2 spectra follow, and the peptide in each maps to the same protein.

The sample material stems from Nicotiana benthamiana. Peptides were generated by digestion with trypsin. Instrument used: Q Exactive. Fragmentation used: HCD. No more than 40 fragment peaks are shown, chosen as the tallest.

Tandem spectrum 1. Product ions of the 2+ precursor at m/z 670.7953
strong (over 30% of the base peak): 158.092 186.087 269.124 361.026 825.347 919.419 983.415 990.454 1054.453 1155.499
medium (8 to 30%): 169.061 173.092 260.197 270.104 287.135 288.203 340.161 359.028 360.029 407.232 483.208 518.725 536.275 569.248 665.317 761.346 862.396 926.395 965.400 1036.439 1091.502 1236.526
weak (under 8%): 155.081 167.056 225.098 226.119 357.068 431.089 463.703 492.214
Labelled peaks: {"internal-AT-H2O": 155.081, "a2": 158.092, "b2-NH3": 169.061, "internal-AT": 173.092, "b2": 186.087, "y2": 260.197, "b3-H2O": 269.124, "b3": 287.135, "b4-H2O": 340.161, "y3": 407.232, "y7++": 463.703, "y8-H2O++": 483.208, "y8++": 492.214, "y9-H2O++": 518.725, "y4": 536.275, "y10-H2O++": 569.248, "y5": 665.317, "y6-CH4SO": 761.346, "y6": 825.347, "y7-CH4SO": 862.396, "y8-CH4SO": 919.419, "y7": 926.395, "y8-H2O": 965.400, "y8": 983.415, "y9-CH4SO": 990.454, "y9-H2O": 1036.439, "y9": 1054.453, "y10-CH4SO": 1091.502, "y10": 1155.499}
Top candidate: NATAGTC[Carbamidomethyl]EEM[Oxidation]IK
P(correct): 99%

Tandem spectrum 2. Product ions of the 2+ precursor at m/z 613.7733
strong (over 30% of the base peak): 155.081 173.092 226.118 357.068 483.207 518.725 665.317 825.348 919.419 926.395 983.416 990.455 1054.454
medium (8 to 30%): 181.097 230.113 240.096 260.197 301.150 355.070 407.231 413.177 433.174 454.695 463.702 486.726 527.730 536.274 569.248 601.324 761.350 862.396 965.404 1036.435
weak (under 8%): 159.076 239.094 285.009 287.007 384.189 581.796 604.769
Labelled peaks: {"b2-H2O": 155.081, "internal-GT": 159.076, "b2": 173.092, "b3-H2O": 226.118, "internal-TAG": 230.113, "y2": 260.197, "b4": 301.150, "b5-H2O": 384.189, "y3": 407.231, "y6++": 413.177, "y7-H2O++": 454.695, "y7++": 463.702, "y8-H2O++": 483.207, "y9-H2O++": 518.725, "y9++": 527.730, "y4": 536.274, "y10-H2O++": 569.248, "prec-H2O++": 604.769, "y5": 665.317, "y6-CH4SO": 761.350, "y6": 825.348, "y7-CH4SO": 862.396, "y8-CH4SO": 919.419, "y7": 926.395, "y8-H2O": 965.404, "y8": 983.416, "y9-CH4SO": 990.455, "y9-H2O": 1036.435, "y9": 1054.454}
Top candidate: ATAGTC[Carbamidomethyl]EEM[Oxidation]IK
P(correct): 99%

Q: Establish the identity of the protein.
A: Ribulose bisphosphate carboxylase large chain (rbcL, Q3C1J4, Nicotiana sylvestris).

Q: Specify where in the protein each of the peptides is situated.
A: NATAGTCEEMIK (241-252), ATAGTCEEMIK (242-252).

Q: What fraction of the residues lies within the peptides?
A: 3% of the sequence (12 out of 477 residues).